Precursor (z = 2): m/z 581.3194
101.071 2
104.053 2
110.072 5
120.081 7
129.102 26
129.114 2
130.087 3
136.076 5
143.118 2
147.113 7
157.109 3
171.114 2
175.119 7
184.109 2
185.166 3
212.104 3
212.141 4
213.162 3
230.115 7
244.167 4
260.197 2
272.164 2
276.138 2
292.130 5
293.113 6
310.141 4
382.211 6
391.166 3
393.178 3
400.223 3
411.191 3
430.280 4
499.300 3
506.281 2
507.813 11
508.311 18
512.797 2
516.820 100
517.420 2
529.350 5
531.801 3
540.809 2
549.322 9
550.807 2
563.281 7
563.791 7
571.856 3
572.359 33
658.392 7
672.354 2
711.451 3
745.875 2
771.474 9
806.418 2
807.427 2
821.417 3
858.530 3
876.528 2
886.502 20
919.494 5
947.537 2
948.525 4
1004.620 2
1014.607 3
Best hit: M(+15.99)KDLEVGVVR
Chance of being right: 0.90
Modified residues: oxidation on M1; Elemental formula: C49H88N14O16S; Calculated monoisotopic mass: 1160.6223 Da; Bond coverage: 7 of 9; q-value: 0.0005; From protein: Bifunctional NADP phosphatase/NAD kinase (MMP1489, Q6LX63); Neutral mass: 1160.624 Da; Order not fixed by the main ion series: G7-V9
Fragment matches: y1 at 175.119 | y4 at 430.280 | y5 at 529.350 | y6 at 658.392 | y7 at 771.474 | y8 at 886.502 | y9 at 1014.607 | b2 at 276.138 | b3 at 391.166 | y1-H2O at 157.109 | b2-CH4SO at 212.141 | parent-CH4SO^2 at 549.322 | imm(M) at 104.053 | imm(R) at 129.114

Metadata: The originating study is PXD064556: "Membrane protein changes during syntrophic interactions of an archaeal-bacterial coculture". Species listed for the study: Nitratidesulfovibrio vulgaris str. Hildenborough and Methanococcus maripaludis S2. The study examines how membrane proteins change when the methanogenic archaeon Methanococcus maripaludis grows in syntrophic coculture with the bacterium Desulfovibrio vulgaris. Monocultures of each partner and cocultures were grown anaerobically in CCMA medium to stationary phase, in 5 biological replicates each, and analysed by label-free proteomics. Experimental condition: treatment: monoculture; material: whole cells; medium: CCMA medium, anaerobic, 37 °C; time: stationary phase. Digest: trypsin. Fragment spectra were generated by HCD and measured on Orbitrap Exploris 480.